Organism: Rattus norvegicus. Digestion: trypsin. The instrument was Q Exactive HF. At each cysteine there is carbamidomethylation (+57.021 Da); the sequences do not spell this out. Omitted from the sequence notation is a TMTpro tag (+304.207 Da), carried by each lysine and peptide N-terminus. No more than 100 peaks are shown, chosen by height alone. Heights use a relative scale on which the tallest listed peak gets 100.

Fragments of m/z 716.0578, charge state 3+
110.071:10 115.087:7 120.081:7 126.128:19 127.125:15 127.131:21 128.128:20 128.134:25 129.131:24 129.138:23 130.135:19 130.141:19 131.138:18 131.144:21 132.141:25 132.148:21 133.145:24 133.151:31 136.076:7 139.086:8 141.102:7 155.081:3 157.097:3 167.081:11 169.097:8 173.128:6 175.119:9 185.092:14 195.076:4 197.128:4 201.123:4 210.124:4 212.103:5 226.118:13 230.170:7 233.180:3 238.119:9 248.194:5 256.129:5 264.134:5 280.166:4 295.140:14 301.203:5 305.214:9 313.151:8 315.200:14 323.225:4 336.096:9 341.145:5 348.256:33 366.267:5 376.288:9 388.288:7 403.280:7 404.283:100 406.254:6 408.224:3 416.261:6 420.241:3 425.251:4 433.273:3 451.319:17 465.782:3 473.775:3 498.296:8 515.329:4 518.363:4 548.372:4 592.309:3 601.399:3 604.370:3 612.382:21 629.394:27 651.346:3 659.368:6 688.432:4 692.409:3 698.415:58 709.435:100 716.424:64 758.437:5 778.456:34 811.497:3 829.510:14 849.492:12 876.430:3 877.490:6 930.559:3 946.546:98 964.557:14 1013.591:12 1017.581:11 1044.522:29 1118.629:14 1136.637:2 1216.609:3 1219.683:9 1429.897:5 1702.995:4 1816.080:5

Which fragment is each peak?
175.119 y1 +R, 416.261 y3 +LQ, 515.329 y4 +V, 612.382 y5 +P, 709.435 y6 +P, 876.430 y7 +S[Phospho], 1044.522 y9 +PA, 1216.609 y11 +TA, 404.283 b1 +V, 629.394 b3 +PQ, 829.510 b5 +SL, 930.559 b6 +T, 692.409 y6-NH3, 778.456 y7-H3PO4, 849.492 y8-H3PO4, 425.251 y8-H3PO4²⁺, 946.546 y9-H3PO4, 473.775 y9-H3PO4²⁺, 1017.581 y10-H3PO4, 1118.629 y11-H3PO4, 1219.683 y12-H3PO4, 698.415 b4-H2O, 811.497 b5-H2O, 1013.591 b7-H2O, 376.288 a1, 601.399 a3, 141.102 internal-AP-CO, 169.097 internal-AP, 173.128 internal-SL-CO, 197.128 internal-PV, 201.123 internal-SL, 226.118 internal-PQ, 295.140 internal-PQS-H2O, 313.151 internal-PQS, 336.096 internal-PAS[Phospho], 305.214 tag ion, 126.128 reporter ion, 127.125 reporter ion, 127.131 reporter ion, 128.128 reporter ion, 128.134 reporter ion, 129.131 reporter ion, 129.138 reporter ion, 130.135 reporter ion, 130.141 reporter ion, 131.138 reporter ion, 131.144 reporter ion, 132.141 reporter ion, 132.148 reporter ion, 133.145 reporter ion, 133.151 reporter ion

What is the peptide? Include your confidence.
* VPQSLTTAPAS[Phospho]PPVLQR [0.99]

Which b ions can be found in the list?
b1, b3, b5 and b6.

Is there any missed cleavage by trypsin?
None present.

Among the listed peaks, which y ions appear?
y1, y3, y4, y5, y6, y7, y9 and y11.